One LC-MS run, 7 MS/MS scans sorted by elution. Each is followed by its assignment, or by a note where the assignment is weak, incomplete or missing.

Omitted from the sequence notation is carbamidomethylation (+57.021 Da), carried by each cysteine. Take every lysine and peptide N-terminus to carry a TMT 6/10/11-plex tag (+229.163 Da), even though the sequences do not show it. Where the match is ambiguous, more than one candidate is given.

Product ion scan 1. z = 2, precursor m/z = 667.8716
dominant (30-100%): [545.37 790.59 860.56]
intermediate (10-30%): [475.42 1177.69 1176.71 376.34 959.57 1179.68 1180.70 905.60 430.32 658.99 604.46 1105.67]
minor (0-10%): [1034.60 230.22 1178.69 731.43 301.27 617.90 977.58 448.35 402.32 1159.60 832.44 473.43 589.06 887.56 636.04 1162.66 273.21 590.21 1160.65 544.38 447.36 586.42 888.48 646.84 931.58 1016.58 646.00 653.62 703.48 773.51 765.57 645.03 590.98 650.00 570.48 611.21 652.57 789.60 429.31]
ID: AEDWEVK, probability 99%
Marked peaks:
273.21 → a1
301.27 → b1
376.34 → y1
402.32 → a2
430.32 → b2
475.42 → y2
545.37 → b3
604.46 → y3
658.99 → precursor-18^2+
731.43 → b4
790.59 → y4
832.44 → a5
860.56 → b5
887.56 → y5-18
905.60 → y5
959.57 → b6
1034.60 → y6

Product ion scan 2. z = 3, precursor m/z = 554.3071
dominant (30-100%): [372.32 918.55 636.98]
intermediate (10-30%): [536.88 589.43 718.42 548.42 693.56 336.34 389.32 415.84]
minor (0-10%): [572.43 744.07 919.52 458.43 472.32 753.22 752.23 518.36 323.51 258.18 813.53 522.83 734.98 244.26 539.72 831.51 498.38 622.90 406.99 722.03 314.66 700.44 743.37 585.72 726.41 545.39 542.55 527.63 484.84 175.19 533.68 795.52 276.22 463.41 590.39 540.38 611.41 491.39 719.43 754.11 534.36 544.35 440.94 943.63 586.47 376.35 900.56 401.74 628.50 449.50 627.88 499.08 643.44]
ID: RELDSIEAELTR, probability 99%
Marked peaks:
175.19 → y1
276.22 → y2
372.32 → b4^2+ or y3-17
389.32 → y3
415.84 → b5^2+
472.32 → b6^2+
498.38 → b2-17
518.36 → y4
536.88 → b7^2+
548.42 → precursor-18^3+
572.43 → b8^2+
589.43 → y5
590.39 → y5 isotope
628.50 → b3
636.98 → b9^2+
693.56 → b10^2+
700.44 → y6-18
718.42 → y6
719.43 → y6 isotope
744.07 → b11^2+
831.51 → y7
918.55 → y8
919.52 → y8 isotope
943.63 → b6

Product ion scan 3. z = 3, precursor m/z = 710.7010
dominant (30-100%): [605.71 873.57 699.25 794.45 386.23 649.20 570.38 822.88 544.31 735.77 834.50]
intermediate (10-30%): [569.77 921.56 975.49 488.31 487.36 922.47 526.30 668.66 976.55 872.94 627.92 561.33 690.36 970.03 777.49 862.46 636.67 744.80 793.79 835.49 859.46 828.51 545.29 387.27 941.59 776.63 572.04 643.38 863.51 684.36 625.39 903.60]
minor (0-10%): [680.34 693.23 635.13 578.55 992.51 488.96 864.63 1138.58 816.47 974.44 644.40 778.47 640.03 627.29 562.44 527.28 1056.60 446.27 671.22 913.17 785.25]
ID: DLQLELNSESEVGTPGGR, probability 90%
Marked peaks:
386.23 → y4
387.27 → y4 isotope
487.36 → y5
526.30 → y6-18
527.28 → y6-18 isotope
544.31 → y6
545.29 → y6 isotope
625.39 → y7-18
636.67 → b9^2+
643.38 → y7
699.25 → b4
785.25 → b12-18^2+
822.88 → b13^2+
828.51 → b5
859.46 → y9
872.94 → b14^2+
921.56 → b15^2+
941.59 → b6

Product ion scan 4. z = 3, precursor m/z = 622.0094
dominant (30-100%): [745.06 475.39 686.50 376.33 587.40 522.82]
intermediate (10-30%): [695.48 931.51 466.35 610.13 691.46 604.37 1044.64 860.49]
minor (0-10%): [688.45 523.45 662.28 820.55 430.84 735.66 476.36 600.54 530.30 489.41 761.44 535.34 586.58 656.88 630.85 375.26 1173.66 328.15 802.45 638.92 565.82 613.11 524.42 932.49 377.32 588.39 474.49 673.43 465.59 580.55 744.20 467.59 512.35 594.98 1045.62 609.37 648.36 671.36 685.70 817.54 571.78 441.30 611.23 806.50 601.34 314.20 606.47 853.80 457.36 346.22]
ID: MADDVVAIESEVK, probability 99%
Marked peaks:
376.33 → y1
377.32 → y1 isotope
430.84 → b6^2+
466.35 → b7^2+
475.39 → y2
476.36 → y2 isotope
522.82 → b8^2+
587.40 → b9^2+
604.37 → y3
630.85 → b10^2+
662.28 → b4
673.43 → y4-18
686.50 → b11-18^2+
691.46 → y4
695.48 → b11^2+
745.06 → b12^2+
761.44 → b5
802.45 → y5-18
820.55 → y5
860.49 → b6
931.51 → b7
932.49 → b7 isotope
1044.64 → b8
1045.62 → b8 isotope
1173.66 → b9

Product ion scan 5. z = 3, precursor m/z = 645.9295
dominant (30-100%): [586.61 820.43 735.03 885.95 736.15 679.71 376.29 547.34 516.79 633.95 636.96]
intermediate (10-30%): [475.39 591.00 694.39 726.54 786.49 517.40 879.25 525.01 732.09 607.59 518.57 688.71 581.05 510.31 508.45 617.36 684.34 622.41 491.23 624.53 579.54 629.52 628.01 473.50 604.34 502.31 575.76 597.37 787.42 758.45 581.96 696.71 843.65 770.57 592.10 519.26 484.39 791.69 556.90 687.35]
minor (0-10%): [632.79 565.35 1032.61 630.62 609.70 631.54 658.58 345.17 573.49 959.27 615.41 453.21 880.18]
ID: DPGMGAM[Oxidation]GGMGGGM[Oxidation]GGGMF, probability 65%; else DPGMGAMGGM[Oxidation]GGGM[Oxidation]GGGMF, probability 20%
The site of the modification is ambiguous.
Marked peaks, assuming the first:
345.17 → b1
453.21 → b7^2+
510.31 → b9^2+
575.76 → b10^2+
604.34 → b11^2+
615.41 → y6
632.79 → b12^2+
687.35 → b5
735.03 → b14^2+
758.45 → b6
786.49 → y9
787.42 → y9 isotope
820.43 → b17^2+
885.95 → b18^2+

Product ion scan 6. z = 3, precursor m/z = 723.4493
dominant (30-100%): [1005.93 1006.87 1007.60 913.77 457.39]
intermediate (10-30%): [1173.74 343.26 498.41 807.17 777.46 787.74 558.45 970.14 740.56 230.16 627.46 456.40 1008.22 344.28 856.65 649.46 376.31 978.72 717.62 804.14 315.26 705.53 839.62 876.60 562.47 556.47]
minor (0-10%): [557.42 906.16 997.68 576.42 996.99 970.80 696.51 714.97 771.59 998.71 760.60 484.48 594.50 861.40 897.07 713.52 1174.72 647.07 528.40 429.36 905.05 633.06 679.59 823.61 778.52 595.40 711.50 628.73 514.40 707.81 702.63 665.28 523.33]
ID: LNVAIVRPSIVGASWK, probability 99%
Marked peaks:
315.26 → a1
343.26 → b1
376.31 → y1
429.36 → a2
457.39 → b2
498.41 → b7^2+
528.40 → a3
556.47 → b3
562.47 → y2
627.46 → b4
647.07 → b10^2+
649.46 → y3
696.51 → b11^2+
714.97 → y11^2+
717.62 → precursor-18^3+
740.56 → b5
771.59 → y12^2+
777.46 → y5
778.52 → y5 isotope
804.14 → b14^2+
807.17 → y13^2+
839.62 → b6
856.65 → y14^2+
876.60 → y6
897.07 → b15^2+
913.77 → y15^2+
978.72 → b7-17
1173.74 → y9
1174.72 → y9 isotope

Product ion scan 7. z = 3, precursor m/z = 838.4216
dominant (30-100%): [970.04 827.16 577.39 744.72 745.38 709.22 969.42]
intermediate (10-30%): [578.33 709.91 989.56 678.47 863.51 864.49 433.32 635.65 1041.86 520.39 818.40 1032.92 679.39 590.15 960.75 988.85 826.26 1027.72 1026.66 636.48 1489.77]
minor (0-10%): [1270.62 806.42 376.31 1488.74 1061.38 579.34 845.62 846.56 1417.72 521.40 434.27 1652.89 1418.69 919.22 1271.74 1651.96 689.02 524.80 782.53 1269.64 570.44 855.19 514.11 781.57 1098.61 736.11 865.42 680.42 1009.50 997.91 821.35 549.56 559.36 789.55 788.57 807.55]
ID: AFEGFNTCLFAYGQTGSGK, probability 99%
Marked peaks:
376.31 → y1
433.32 → y2
434.27 → y2 isotope
520.39 → y3
521.40 → y3 isotope
577.39 → y4 or b3
635.65 → b9^2+
678.47 → y5
709.22 → b10^2+
744.72 → b11^2+
781.57 → b5
788.57 → y6-18
789.55 → y6-17
806.42 → y6
807.55 → y6 isotope
826.26 → b12^2+
863.51 → y7
969.42 → y16^2+ or b15^2+
1009.50 → y8-17
1026.66 → y8
1269.64 → b9

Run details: The biological material was derived from Homo sapiens. Sample details: run type: fraction series; strain: Jurkat; material: cells; health: T-cell acute lymphoblastic leukemia cell line; time: 4 hours; tmt channels: vehicle (DMSO) x3, ALV1 1 µM, ALV2 1 µM; fraction: 22. Proteolysis was carried out with trypsin. MS2 spectra: CID, acquired on Orbitrap Fusion Lumos. Fragment masses are of low resolution, good to about 0.5 m/z.